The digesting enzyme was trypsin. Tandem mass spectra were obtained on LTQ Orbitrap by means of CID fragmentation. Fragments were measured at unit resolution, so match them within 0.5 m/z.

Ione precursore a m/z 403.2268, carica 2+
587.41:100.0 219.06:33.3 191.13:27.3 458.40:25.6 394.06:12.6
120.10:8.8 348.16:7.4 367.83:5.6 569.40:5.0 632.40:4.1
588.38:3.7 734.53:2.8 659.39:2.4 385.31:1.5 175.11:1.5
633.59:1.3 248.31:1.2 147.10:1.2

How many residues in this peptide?
It has 7 residues.

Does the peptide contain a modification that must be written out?
No modifications to list.

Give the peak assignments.
147.10 = y1+ +K | 248.31 = y2+ +T | 458.40 = y4+ +PL | 587.41 = y5+ +E | 734.53 = y6+ +F | 367.83 = y6++ | 219.06 = b2+ +AF | 348.16 = b3+ +E | 659.39 = b6+ +PLT | 569.40 = y5-H2O+ | 191.13 = a2+ | 394.06 = prec-H2O++ | 120.10 = imm(F) | 588.38 = y5+ isotope

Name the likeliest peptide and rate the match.
AFEPLTK
Match probability: 99%
Other possibilities: none